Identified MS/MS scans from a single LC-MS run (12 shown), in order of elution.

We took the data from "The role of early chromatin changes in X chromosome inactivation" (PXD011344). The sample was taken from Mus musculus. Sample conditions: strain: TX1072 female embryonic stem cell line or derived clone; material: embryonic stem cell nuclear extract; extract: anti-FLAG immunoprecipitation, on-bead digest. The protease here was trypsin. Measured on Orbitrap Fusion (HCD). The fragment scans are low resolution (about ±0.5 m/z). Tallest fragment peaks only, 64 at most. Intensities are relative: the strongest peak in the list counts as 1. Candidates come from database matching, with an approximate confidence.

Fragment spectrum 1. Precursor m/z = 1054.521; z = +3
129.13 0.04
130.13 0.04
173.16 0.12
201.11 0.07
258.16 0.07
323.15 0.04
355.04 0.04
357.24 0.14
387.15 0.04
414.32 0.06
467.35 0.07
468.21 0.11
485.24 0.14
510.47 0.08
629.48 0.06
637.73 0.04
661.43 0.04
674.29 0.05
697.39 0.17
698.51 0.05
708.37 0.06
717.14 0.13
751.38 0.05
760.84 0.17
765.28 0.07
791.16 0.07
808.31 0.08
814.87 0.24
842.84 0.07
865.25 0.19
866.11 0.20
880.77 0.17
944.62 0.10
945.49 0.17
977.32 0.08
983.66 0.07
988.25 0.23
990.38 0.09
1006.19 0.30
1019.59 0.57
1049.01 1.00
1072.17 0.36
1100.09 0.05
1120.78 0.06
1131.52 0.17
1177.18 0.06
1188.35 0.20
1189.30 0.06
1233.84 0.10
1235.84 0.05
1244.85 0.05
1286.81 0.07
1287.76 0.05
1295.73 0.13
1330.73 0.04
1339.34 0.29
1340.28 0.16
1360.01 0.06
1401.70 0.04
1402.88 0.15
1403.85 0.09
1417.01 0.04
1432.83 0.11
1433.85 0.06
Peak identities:
m/z 357.24: y3
m/z 485.24: y4
m/z 697.39: y6
m/z 1019.59: y9
m/z 510.47: y9^2
m/z 1432.83: y13
m/z 717.14: y13^2
m/z 760.84: y14^2
m/z 880.77: y16^2
m/z 1131.52: y20^2
m/z 1188.35: y21^2
m/z 1244.85: y22^2
m/z 201.11: b2
m/z 674.29: b6
m/z 865.25: b15^2
m/z 1072.17: b19^2
m/z 1120.78: b20^2
m/z 1339.34: b24^2
m/z 1006.19: b27^3
m/z 129.13: y1-H2O
m/z 467.35: y4-H2O
m/z 468.21: y4-NH3
m/z 751.38: y14-H2O^2
m/z 173.16: a2
m/z 698.51: y6 M+1
m/z 1433.85: y13 M+1
Best match: SLENETLNKEEDCHSPTSKPPKPDQPLK (99%)

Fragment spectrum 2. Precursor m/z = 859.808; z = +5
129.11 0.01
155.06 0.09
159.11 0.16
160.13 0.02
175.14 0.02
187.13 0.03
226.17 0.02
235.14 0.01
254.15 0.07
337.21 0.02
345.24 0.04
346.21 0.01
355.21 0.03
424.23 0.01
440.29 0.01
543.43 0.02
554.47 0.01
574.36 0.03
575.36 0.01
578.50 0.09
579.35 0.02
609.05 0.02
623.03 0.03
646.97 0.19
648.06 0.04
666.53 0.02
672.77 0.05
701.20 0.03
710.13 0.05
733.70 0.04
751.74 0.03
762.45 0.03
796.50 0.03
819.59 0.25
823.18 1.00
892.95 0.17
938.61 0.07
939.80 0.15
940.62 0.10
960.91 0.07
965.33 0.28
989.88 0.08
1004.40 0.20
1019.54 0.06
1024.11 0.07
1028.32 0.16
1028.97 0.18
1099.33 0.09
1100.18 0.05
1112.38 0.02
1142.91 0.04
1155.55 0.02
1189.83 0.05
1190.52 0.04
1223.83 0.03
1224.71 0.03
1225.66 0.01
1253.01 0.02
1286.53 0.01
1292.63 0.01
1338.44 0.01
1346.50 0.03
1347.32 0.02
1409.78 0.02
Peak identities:
m/z 175.14: y1
m/z 345.24: y3
m/z 574.36: y5
m/z 1155.55: y10
m/z 578.50: y10^2
m/z 1292.63: y11
m/z 646.97: y11^2
m/z 796.50: y14^2
m/z 938.61: y17^2
m/z 1099.33: y20^2
m/z 1189.83: y32^3
m/z 187.13: b2
m/z 440.29: b5
m/z 939.80: b27^3
m/z 159.11: a2
m/z 575.36: y5 M+1
Best match: SVPGVTSTPHSKDHSSPFYSPSHNGLLADHHESLDNDVAR (90%)

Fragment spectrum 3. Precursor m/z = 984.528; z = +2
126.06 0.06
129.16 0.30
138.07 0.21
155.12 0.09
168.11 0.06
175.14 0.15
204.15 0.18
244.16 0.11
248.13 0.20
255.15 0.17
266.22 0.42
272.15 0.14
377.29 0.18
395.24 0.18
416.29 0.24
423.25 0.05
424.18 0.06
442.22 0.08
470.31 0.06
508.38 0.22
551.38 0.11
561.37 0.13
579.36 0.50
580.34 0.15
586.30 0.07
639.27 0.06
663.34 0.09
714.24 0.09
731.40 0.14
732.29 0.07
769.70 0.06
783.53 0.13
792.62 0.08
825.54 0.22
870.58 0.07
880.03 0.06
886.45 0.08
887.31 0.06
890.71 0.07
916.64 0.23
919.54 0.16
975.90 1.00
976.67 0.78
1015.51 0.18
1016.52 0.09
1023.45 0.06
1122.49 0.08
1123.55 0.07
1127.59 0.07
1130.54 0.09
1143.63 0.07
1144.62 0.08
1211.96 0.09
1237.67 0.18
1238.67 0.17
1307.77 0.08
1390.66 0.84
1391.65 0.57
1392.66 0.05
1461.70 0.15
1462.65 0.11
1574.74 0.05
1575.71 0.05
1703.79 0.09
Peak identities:
m/z 175.14: y1
m/z 272.15: y2
m/z 825.54: y8
m/z 1237.67: y12
m/z 769.70: y15^2
m/z 731.40: b7
m/z 1143.63: b11
m/z 792.62: b16^2
m/z 255.15: y2-NH3
m/z 1122.49: y11-H2O
m/z 870.58: y17-H2O^2
m/z 470.31: b5-H2O
m/z 714.24: b7-NH3
m/z 975.90: prec-H2O^2
m/z 732.29: b7 M+1
m/z 1238.67: y12 M+1
Best match: IPYGGSRPMAIPGNATIPR (90%)

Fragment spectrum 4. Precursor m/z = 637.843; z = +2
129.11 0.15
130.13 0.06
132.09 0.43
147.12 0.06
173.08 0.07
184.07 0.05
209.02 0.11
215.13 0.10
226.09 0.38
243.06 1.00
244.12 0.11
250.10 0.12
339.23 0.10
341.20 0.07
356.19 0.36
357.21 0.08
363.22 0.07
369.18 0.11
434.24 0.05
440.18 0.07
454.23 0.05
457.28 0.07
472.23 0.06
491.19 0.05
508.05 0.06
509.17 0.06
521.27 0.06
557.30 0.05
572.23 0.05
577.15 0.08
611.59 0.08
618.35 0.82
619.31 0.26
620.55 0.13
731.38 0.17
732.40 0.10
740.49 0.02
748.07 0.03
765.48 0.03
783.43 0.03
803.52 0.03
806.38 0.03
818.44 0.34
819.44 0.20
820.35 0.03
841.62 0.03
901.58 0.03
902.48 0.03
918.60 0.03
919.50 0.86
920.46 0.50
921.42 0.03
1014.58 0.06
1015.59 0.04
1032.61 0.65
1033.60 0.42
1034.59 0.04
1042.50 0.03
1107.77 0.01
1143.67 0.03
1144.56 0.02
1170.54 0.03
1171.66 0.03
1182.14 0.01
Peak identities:
m/z 147.12: y1
m/z 250.10: y2
m/z 363.22: y3
m/z 434.24: y4
m/z 521.27: y5
m/z 618.35: y6
m/z 731.38: y7
m/z 818.44: y8
m/z 919.50: y9
m/z 1032.61: y10
m/z 243.06: b2
m/z 356.19: b3
m/z 457.28: b4
m/z 129.11: y1-H2O
m/z 901.58: y9-H2O
m/z 902.48: y9-NH3
m/z 1014.58: y10-H2O
m/z 1143.67: y11-NH3
m/z 226.09: b2-NH3
m/z 339.23: b3-NH3
m/z 440.18: b4-NH3
m/z 215.13: a2
m/z 357.21: b3 M+1
m/z 619.31: y6 M+1
m/z 732.40: y7 M+1
m/z 819.44: y8 M+1
m/z 920.46: y9 M+1
m/z 1033.60: y10 M+1
m/z 1144.56: y11-NH3 M+1
Best match: NQLTSLPSAICK (99%)

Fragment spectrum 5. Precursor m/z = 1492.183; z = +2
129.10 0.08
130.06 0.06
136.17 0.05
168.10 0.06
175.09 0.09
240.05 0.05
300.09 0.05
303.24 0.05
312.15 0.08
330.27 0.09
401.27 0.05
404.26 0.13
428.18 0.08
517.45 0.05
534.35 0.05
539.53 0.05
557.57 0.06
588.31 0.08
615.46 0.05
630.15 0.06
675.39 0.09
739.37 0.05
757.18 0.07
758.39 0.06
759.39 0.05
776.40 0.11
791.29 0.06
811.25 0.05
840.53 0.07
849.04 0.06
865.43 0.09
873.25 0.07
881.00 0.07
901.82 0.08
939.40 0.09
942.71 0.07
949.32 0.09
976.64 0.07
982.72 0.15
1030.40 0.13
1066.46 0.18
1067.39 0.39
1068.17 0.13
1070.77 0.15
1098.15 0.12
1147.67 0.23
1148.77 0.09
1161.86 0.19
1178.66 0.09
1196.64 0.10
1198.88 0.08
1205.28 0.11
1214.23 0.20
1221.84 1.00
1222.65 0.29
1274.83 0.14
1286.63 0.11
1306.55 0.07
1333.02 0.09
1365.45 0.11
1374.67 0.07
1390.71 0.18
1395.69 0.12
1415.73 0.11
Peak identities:
m/z 175.09: y1
m/z 303.24: y2
m/z 404.26: y3
m/z 517.45: y4
m/z 588.31: y5
m/z 675.39: y6
m/z 776.40: y7
m/z 1390.71: y12
m/z 1214.23: y21^2
m/z 330.27: b3
m/z 557.57: b5
m/z 1365.45: b12
m/z 1205.28: y21-H2O^2
m/z 312.15: b3-H2O
m/z 401.27: a4
m/z 1147.67: y10 or b10
m/z 136.17: immonium Y
Best match: VTEVQPSDQYSMEVQDENQTSAITQR (90%)

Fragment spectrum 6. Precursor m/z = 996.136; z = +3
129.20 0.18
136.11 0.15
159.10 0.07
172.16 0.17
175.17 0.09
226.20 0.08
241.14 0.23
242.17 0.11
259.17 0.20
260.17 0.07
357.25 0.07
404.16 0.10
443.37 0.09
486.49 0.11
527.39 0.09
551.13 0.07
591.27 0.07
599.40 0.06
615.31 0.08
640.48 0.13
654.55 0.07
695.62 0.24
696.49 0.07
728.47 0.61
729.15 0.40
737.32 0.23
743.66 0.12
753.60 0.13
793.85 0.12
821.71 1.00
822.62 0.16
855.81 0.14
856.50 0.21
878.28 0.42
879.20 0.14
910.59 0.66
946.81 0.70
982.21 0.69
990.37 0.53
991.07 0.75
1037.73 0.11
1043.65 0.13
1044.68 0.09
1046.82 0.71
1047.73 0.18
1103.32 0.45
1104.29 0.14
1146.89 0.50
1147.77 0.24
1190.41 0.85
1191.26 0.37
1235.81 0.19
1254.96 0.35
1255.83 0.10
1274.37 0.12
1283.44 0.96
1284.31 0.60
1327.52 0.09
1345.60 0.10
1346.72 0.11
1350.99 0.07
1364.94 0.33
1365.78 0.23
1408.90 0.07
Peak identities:
m/z 175.17: y1
m/z 743.66: y6
m/z 486.49: y8^2
m/z 551.13: y9^2
m/z 615.31: y10^2
m/z 728.47: y12^2
m/z 821.71: y13^2
m/z 878.28: y14^2
m/z 946.81: y15^2
m/z 982.21: y16^2
m/z 1046.82: y17^2
m/z 1103.32: y18^2
m/z 1146.89: y19^2
m/z 1190.41: y20^2
m/z 793.85: y20^3
m/z 1254.96: y21^2
m/z 1283.44: y22^2
m/z 855.81: y22^3
m/z 1364.94: y23^2
m/z 910.59: y23^3
m/z 172.16: b2
m/z 259.17: b3
m/z 1345.60: b13
m/z 1037.73: y17-H2O^2
m/z 241.14: b3-H2O
m/z 404.16: b4-H2O
m/z 591.27: b6-NH3
m/z 1327.52: b13-H2O
m/z 990.37: prec-H2O^3
m/z 136.11: immonium Y
m/z 159.10: immonium W
Best match: NGSYGESSLEAHIWPEEEEVVQANRR (99%)

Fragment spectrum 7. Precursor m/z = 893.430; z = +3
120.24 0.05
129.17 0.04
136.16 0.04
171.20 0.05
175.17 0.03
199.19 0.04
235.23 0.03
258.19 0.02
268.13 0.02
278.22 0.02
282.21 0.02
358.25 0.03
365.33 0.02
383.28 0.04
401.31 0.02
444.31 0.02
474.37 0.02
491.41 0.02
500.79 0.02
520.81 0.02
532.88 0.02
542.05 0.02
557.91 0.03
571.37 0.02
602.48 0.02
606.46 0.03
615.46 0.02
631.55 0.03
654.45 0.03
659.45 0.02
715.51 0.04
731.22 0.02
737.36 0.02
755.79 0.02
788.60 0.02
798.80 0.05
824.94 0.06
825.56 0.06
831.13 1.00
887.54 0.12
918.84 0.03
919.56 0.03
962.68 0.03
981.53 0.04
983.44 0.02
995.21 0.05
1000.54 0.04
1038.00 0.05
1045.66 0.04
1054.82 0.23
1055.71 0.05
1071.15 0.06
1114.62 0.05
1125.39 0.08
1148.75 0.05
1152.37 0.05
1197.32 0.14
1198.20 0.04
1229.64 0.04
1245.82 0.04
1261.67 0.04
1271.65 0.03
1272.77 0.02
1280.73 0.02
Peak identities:
m/z 474.37: y4
m/z 602.48: y5
m/z 715.51: y6
m/z 358.25: y6^2
m/z 887.54: y8
m/z 1000.54: y9
m/z 1114.62: y10
m/z 557.91: y10^2
m/z 1261.67: y11
m/z 631.55: y11^2
m/z 962.68: y17^2
m/z 1054.82: y19^2
m/z 1148.75: y21^2
m/z 1197.32: y22^2
m/z 1245.82: y23^2
m/z 383.28: b4
m/z 571.37: b6
m/z 129.17: y1-H2O
m/z 171.20: b2-H2O
m/z 365.33: b4-H2O
m/z 258.19: a3
m/z 831.13: y23^3 or b16-H2O^2
m/z 120.24: immonium F
Best match: TSPPSTPSSPDDTFFNLGDLQNGRK (99%)

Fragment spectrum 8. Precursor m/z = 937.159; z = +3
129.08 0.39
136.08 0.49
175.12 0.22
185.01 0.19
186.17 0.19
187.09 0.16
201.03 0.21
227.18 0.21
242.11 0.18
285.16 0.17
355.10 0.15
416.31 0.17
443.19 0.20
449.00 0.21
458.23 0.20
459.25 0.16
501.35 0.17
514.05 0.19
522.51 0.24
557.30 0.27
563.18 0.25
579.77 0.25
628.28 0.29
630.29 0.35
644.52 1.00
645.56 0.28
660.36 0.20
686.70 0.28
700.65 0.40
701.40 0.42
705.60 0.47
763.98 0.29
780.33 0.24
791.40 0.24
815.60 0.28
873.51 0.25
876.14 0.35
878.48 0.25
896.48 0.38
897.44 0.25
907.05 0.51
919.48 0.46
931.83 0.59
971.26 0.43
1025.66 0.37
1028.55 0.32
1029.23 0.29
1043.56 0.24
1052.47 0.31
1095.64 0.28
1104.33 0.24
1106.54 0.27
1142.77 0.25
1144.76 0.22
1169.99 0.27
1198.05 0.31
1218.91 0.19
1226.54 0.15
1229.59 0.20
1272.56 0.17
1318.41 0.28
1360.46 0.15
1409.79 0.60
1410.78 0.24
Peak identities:
m/z 175.12: y1
m/z 1409.79: y12
m/z 705.60: y12^2
m/z 136.08: b2^2
m/z 1043.56: b8
m/z 522.51: b8^2
m/z 579.77: b9^2
m/z 644.52: b10^2
m/z 700.65: b11^2
m/z 1318.41: b22^2
m/z 285.16: y2-H2O
m/z 628.28: b5-H2O
m/z 449.00: b7^2 or y7^2
m/z 878.48: b7-H2O or y7-H2O
m/z 896.48: y7 or b7
m/z 1025.66: b8-H2O or y17^2
m/z 1410.78: y12 M+1
Best match: NRFVELHFDELPSSELETILHKR (90%)

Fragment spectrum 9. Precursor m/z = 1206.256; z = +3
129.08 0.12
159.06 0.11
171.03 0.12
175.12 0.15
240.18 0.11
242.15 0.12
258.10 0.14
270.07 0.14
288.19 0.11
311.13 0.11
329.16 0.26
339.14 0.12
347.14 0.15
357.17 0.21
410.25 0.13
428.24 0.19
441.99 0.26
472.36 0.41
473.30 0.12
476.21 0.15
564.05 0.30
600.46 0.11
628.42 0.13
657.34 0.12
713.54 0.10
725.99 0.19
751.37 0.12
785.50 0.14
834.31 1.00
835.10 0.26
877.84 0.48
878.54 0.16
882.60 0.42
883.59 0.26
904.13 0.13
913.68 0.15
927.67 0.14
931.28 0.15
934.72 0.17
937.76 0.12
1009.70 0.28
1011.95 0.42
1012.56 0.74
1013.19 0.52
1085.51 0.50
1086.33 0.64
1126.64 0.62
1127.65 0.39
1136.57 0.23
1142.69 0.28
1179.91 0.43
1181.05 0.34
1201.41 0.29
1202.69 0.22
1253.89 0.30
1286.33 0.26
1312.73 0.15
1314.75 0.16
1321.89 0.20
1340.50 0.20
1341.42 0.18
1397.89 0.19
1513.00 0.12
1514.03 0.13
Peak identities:
m/z 175.12: y1
m/z 472.36: y4
m/z 600.46: y5
m/z 785.50: y7
m/z 882.60: y8
m/z 441.99: y8^2
m/z 1126.64: y10
m/z 564.05: y10^2
m/z 628.42: y11^2
m/z 1312.73: y12
m/z 713.54: y13^2
m/z 834.31: y16^2
m/z 877.84: y17^2
m/z 1011.95: y20^2
m/z 1085.51: y21^2
m/z 1136.57: y22^2
m/z 1179.91: y23^2
m/z 1340.50: y26^2
m/z 904.13: y18-H2O^2
m/z 428.24: b5-H2O
m/z 159.06: a2
m/z 288.19: y2 or b3
m/z 357.17: b4-H2O or y3-H2O
m/z 1513.00: y14 or y30^2
m/z 473.30: y4 M+1
m/z 883.59: y8 M+1
m/z 1127.65: y10 M+1
Best match: VSTSAFGSSNSSFSTFPTASPGSLGEPFPANKPSLR (99%)

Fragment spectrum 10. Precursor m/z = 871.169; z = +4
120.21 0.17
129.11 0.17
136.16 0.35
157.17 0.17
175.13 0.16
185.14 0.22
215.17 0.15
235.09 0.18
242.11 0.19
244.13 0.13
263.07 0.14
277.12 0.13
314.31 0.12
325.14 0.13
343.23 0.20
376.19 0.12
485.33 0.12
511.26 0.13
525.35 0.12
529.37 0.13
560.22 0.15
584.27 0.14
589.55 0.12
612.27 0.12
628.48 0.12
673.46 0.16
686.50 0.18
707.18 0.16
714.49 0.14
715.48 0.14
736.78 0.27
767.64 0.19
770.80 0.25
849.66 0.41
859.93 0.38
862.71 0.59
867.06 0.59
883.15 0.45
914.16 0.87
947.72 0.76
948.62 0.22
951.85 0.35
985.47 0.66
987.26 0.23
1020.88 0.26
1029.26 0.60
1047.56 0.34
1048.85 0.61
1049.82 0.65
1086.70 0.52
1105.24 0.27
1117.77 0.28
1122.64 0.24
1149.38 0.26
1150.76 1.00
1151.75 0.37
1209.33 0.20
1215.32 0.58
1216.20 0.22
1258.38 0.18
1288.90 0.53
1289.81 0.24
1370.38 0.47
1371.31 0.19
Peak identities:
m/z 175.13: y1
m/z 584.27: y5
m/z 714.49: y12^2
m/z 883.15: y15^2
m/z 947.72: y16^2
m/z 1029.26: y17^2
m/z 686.50: y17^3
m/z 1086.70: y18^2
m/z 1150.76: y20^2
m/z 767.64: y20^3
m/z 1215.32: y21^2
m/z 1288.90: y22^2
m/z 1370.38: y23^2
m/z 914.16: y23^3
m/z 951.85: y24^3
m/z 985.47: y25^3
m/z 1047.56: y26^3
m/z 185.14: b2
m/z 242.11: b3
m/z 343.23: b4
m/z 529.37: b5
m/z 862.71: b22^3
m/z 325.14: b4-H2O
m/z 511.26: b5-H2O
m/z 612.27: b6-H2O
m/z 157.17: a2 or y1-H2O
m/z 867.06: prec-H2O^4
m/z 120.21: immonium F
m/z 136.16: immonium Y
Best match: SPGTWTIYFEGADYESHLMRENAELAQPLR (99%)

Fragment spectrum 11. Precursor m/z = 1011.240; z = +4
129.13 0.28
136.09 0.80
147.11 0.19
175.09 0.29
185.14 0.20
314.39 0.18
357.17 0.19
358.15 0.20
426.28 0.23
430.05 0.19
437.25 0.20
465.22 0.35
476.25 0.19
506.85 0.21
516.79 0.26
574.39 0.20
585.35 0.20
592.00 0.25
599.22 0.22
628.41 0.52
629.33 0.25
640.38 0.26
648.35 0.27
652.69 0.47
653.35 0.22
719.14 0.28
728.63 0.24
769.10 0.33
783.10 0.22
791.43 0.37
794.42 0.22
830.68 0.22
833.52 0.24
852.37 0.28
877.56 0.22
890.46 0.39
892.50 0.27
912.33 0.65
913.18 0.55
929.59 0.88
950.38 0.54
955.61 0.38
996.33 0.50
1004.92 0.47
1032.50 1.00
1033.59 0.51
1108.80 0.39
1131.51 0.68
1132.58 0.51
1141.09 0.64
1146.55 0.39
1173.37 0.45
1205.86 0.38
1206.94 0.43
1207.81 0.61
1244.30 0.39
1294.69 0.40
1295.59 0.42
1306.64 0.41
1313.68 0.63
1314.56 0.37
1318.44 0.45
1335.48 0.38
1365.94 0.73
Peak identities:
m/z 147.11: y1
m/z 929.59: y8
m/z 1032.50: y9
m/z 516.79: y9^2
m/z 1131.51: y10
m/z 1294.69: y11
m/z 599.22: b5
m/z 955.61: b8
m/z 506.85: b9^2
m/z 1313.68: b12
m/z 1318.44: b25^2
m/z 129.13: y1-H2O
m/z 136.09: immonium Y
m/z 1033.59: y9 M+1
m/z 1132.58: y10 M+1
m/z 1314.56: b12 M+1
Best match: GHEQFPMQGSTLPPVNLTDDQIATGLYVCPNNENTLK (90%)

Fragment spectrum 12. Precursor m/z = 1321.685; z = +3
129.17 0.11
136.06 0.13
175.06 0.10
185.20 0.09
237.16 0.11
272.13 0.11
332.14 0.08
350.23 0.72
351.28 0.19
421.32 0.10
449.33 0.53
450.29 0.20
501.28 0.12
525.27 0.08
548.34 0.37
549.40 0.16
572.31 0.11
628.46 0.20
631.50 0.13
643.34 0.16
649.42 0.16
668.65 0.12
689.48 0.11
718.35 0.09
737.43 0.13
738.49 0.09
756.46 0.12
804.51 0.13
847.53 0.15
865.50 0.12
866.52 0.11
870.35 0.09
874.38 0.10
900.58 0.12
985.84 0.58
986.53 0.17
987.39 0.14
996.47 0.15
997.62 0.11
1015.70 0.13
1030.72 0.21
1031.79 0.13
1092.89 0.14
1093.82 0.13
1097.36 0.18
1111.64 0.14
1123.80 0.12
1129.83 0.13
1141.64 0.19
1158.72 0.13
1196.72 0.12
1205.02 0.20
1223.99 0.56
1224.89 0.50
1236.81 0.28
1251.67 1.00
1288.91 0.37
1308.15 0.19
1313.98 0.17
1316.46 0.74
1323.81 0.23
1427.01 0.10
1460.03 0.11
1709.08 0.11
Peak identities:
m/z 175.06: y1
m/z 272.13: y2
m/z 804.51: y7
m/z 1030.72: y9
m/z 1158.72: y10
m/z 1015.70: y18^2
m/z 1097.36: y19^2
m/z 1223.99: y22^2
m/z 1427.01: y25^2
m/z 350.23: b3
m/z 449.33: b4
m/z 548.34: b5
m/z 649.42: b6
m/z 865.50: b8
m/z 996.47: b9
m/z 1111.64: b10
m/z 1141.64: y10-NH3
m/z 332.14: b3-H2O
m/z 631.50: b6-H2O
m/z 718.35: b7-H2O
m/z 847.53: b8-H2O
m/z 1308.15: b23-H2O^2
m/z 185.20: a2
m/z 421.32: a4
m/z 136.06: immonium Y
m/z 351.28: b3 M+1
m/z 450.29: b4 M+1
m/z 549.40: b5 M+1
m/z 997.62: b9 M+1
m/z 1031.79: y9 M+1
Best match: VIHVVTSEMDNYEPGVYTEKVLEATKLLSNTVMPR (99%)